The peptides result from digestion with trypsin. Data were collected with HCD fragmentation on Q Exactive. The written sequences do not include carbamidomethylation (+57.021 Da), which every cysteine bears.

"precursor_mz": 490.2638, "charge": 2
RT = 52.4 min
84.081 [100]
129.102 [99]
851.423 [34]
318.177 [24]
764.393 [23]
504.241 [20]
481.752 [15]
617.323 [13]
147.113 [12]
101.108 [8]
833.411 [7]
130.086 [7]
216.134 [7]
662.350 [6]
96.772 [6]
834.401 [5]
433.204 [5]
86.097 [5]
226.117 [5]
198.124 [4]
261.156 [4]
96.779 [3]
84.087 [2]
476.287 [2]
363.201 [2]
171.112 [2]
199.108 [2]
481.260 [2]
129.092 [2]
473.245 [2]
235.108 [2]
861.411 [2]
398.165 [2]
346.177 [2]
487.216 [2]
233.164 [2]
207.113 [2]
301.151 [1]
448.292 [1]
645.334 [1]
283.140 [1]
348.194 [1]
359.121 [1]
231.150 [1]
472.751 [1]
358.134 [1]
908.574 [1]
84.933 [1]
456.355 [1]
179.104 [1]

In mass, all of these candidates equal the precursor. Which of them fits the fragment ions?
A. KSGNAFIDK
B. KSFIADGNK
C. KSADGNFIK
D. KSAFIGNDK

B fits best. Ion matches (b and y): 5 for A, 13 for B, 6 for C and 6 for D.

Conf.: almost certain, 99%
Explained peaks: 84.081 is imm K-NH3 | 86.097 is imm L/I | 101.108 is a1 | 129.102 is y1-H2O | 130.086 is y1-NH3 | 147.113 is y1 | 198.124 is b2-H2O | 199.108 is b2-NH3 | 207.113 is int SF-CO | 216.134 is b2 | 235.108 is int SF | 261.156 is y2 | 301.151 is y3-NH3 | 318.177 is y3 | 346.177 is b3-NH3 | 358.134 is int ADGN | 363.201 is b3 | 433.204 is y4 | 448.292 is a4 | 476.287 is b4 | 481.260 is parent-H2O++ | 481.752 is parent-NH3++ | 487.216 is y5-NH3 | 504.241 is y5 | 617.323 is y6 | 662.350 is b6 | 764.393 is y7 | 833.411 is b8 | 834.401 is y8-NH3 | 851.423 is y8